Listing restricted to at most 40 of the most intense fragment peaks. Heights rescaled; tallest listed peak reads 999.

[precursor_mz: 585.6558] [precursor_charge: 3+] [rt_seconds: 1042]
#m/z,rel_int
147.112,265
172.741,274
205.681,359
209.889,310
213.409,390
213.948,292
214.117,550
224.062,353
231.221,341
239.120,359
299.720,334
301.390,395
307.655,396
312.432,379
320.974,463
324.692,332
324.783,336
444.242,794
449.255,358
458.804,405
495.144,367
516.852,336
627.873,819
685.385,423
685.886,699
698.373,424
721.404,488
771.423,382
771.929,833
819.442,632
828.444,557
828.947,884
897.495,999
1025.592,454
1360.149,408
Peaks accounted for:
- 897.495: y8+
- 828.947: y15++ isotope
- 627.873: y11++
- 444.242: y4+
- 685.886: y12++ isotope
- 819.442: y15-H2O++
- 828.444: y15++
- 214.117: b2+
- 1025.592: y9+
- 685.385: y12++
- 771.423: y14++
- 449.255: y8++
- 147.112: y1+
Possible peptides:
* VNTADTKKPVEKPAEK [0.99]
Elemental formula: C76H131N21O26; Calculated monoisotopic mass: 1753.9574 Da; Explained intensity: 48%; Backbone bonds with an ion: 8 of 15; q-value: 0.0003; Protein match: HTH OST-type domain-containing protein (Fjoh_2410, A5FH80); Position in protein: 158-173

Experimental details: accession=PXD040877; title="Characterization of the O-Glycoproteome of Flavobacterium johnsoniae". Sample species: Flavobacterium johnsoniae UW101. The sample: strain: UW101; material: soluble fraction; extract: SDS-PAGE gel bands, trypsin digest. Cleavage enzyme: trypsin. The instrument in this experiment was Orbitrap Fusion Lumos.